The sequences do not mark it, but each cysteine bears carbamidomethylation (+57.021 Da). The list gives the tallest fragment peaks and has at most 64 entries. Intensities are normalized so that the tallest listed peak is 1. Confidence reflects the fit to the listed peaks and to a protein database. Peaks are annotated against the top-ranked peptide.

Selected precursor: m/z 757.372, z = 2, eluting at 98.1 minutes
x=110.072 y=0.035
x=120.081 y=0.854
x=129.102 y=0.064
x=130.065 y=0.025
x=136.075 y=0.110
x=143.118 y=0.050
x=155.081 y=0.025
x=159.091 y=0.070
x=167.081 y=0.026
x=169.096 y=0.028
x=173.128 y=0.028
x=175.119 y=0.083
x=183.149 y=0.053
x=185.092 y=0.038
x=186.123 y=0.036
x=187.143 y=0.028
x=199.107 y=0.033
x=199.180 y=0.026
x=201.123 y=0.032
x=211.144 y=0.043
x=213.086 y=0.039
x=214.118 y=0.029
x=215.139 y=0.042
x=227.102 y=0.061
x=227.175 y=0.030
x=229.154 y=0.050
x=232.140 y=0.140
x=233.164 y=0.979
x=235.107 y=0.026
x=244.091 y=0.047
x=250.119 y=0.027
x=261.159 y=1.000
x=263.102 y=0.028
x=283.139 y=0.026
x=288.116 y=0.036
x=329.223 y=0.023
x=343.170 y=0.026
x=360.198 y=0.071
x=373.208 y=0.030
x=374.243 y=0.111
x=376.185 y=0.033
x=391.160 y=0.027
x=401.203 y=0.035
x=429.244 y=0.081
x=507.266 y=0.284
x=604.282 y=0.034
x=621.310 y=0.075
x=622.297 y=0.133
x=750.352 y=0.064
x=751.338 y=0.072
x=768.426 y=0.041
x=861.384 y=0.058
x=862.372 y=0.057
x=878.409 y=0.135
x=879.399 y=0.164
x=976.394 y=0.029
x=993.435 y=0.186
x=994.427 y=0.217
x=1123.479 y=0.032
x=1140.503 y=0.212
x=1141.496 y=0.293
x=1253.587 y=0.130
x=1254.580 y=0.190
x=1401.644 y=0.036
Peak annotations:
- y(1) +R, 175.119
- y(2) +G, 232.140
- y(3) +Q, 360.198
- y(4) +F, 507.266
- y(5) +N, 621.310
- y(6) +E, 750.352
- y(7) +Q, 878.409
- y(8) +D, 993.435
- y(9) +F, 1140.503
- y(10) +L, 1253.587
- b(2) +IF, 261.159
- b(3) +L, 374.243
- y(3)-NH3, 343.170
- y(5)-NH3, 604.282
- y(7)-NH3, 861.384
- y(9)-NH3, 1123.479
- a(2), 233.164
- FD-CO internal, 235.107
- DQ internal, 244.091
- FD internal, 263.102
- LFD internal, 376.185
- FDQ internal, 391.160
- imm(F), 120.081
- y(10) isotope, 1254.580
Ranking:
1. IFLFDQENFQGR: high, 99%
PTMs: none
Molecular formula: C70H100N18O20
Calculated monoisotopic mass: 1512.7361 Da
Cleavages seen: 10 of 11
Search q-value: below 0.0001
Protein: Beta-crystallin B1 (crybb1, Q6DGZ8)
Taxon: Danio rerio
Neutral mass: 1512.729 Da

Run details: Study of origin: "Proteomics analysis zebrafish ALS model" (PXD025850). The sample originates from Danio rerio. The protease used was trypsin. Data acquired on Q Exactive.